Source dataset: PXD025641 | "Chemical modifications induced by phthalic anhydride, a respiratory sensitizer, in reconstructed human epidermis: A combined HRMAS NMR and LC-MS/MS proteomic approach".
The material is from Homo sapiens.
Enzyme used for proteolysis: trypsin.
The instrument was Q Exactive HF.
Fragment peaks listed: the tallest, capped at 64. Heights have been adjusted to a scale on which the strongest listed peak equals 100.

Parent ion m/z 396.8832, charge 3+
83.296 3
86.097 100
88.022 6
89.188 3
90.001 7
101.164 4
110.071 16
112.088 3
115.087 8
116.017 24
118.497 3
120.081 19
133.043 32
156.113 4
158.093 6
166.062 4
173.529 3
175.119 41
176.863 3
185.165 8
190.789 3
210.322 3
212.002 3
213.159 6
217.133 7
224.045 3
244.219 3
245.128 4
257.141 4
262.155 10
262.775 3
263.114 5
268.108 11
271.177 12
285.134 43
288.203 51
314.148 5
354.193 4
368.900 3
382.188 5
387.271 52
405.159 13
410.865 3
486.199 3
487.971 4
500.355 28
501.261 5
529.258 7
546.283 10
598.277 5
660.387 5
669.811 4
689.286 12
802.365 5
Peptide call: FHPFC[+57.0215]LVLR (0.99)
PTMs: carbamidomethylation on C5
Elemental formula: C57H85N15O11S
Calculated mass: 1187.6274 Da
Error: +0.3 ppm
Intensity explained: 76%
Protein: Gasdermin-A (GSDMA, Q96QA5)
Protein positions: 33-41
Species: Homo sapiens
Ion assignments:
m/z 86.097: immonium L/I
m/z 110.071: immonium H
m/z 112.088: immonium R-NH3
m/z 120.081: immonium F
m/z 133.043: immonium C(cam)
m/z 158.093: y1-NH3
m/z 175.119: y1
m/z 185.165: internal-LV-CO
m/z 213.159: internal-LV
m/z 217.133: internal-PF-CO
m/z 245.128: internal-PF
m/z 257.141: a2
m/z 271.177: y2-NH3
m/z 285.134: b2
m/z 288.203: y2
m/z 354.193: a3
m/z 382.188: b3
m/z 387.271: y3
m/z 405.159: internal-PFC[+57.0215]
m/z 500.355: y4
m/z 501.261: a4
m/z 529.258: b4
m/z 660.387: y5
m/z 689.286: b5
m/z 802.365: b6